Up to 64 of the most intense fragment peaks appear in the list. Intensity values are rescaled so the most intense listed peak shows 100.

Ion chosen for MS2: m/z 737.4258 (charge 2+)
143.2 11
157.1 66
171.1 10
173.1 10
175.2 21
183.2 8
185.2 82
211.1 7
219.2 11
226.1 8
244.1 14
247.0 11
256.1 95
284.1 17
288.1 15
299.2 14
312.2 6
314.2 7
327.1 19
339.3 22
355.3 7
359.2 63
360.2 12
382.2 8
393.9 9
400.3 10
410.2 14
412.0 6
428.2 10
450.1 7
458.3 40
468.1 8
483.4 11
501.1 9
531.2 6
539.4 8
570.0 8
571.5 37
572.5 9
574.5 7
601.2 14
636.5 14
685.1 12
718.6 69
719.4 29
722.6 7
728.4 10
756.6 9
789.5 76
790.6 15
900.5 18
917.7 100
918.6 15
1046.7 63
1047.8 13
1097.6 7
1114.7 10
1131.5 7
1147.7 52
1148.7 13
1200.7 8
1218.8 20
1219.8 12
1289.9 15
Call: ALAATEQAFLVALR
Conf.: 99%
Close rivals: none
PTMs: none | Formula: C67H112N18O19 | Calculated monoisotopic mass: 1472.8351 Da | Error: +1.3 ppm | Explained intensity: 79% | Bond coverage: 12 of 13 | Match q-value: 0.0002 | Neutral mass: 1472.837 Da
Identified fragments:
143.2 11 n/a
157.1 66 a2
171.1 10 n/a
173.1 10 n/a
175.2 21 y1
183.2 8 n/a
185.2 82 b2
211.1 7 n/a
219.2 11 n/a
226.1 8 n/a
244.1 14 n/a
247.0 11 n/a
256.1 95 b3
284.1 17 n/a
288.1 15 y2
299.2 14 a4
312.2 6 n/a
314.2 7 n/a
327.1 19 b4
339.3 22 n/a
355.3 7 n/a
359.2 63 y3
360.2 12 y3 M+1
382.2 8 n/a
393.9 9 n/a
400.3 10 a5
410.2 14 b5-H2O
412.0 6 n/a
428.2 10 b5
450.1 7 n/a
458.3 40 y4
468.1 8 n/a
483.4 11 n/a
501.1 9 n/a
531.2 6 n/a
539.4 8 b6-H2O
570.0 8 n/a
571.5 37 y5
572.5 9 y5 M+1
574.5 7 y10^2
601.2 14 n/a
636.5 14 n/a
685.1 12 n/a
718.6 69 y6
719.4 29 y6 M+1
722.6 7 n/a
728.4 10 parent-H2O^2
756.6 9 b8
789.5 76 y7
790.6 15 y7 M+1
900.5 18 y8-NH3
917.7 100 y8
918.6 15 y8 M+1
1046.7 63 y9
1047.8 13 y9 M+1
1097.6 7 b11-H2O
1114.7 10 n/a
1131.5 7 n/a
1147.7 52 y10
1148.7 13 y10 M+1
1200.7 8 y11-H2O
1218.8 20 y11
1219.8 12 y11 M+1
1289.9 15 y12

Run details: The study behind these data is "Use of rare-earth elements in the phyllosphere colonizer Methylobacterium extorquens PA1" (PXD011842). The specimen is from Methylorubrum extorquens PA1. Experimental condition: strain: PA1; material: bacterial cells. Cleavage enzyme: trypsin. Run on Orbitrap Fusion, fragmented with HCD. Expect fragment mass errors of up to 0.5 m/z.